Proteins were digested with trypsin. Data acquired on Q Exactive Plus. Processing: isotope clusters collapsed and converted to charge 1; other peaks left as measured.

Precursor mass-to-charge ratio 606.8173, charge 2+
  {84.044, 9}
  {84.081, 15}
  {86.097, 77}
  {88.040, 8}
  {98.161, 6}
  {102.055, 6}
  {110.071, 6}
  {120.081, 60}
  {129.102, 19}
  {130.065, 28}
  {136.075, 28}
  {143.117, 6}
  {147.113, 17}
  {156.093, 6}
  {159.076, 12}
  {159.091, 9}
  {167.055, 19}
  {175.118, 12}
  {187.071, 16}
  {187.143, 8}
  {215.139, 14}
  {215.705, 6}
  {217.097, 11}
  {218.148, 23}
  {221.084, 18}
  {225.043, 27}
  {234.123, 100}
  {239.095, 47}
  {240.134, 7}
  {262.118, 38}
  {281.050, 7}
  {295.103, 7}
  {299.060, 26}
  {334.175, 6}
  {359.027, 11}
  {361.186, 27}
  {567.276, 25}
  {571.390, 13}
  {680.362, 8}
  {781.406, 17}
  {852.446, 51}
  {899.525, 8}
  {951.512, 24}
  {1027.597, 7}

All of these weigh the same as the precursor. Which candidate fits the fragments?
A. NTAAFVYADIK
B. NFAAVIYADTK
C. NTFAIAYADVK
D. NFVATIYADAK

Candidate D, NFVATIYADAK.

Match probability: 0.99
Identified fragments: 84.08 imm. K-NH3; 86.10 imm. L/I; 88.04 imm. D; 120.08 imm. F; 129.10 y1-H2O+; 136.08 imm. Y; 147.11 y1+; 159.08 int. AD-CO; 187.07 int. AD; 187.14 int. TI-CO; 215.14 int. TI; 218.15 y2+; 234.12 a2+; 262.12 b2+; 361.19 b3+; 567.28 y5+; 680.36 y6+; 781.41 y7+; 852.45 y8+; 951.51 y9+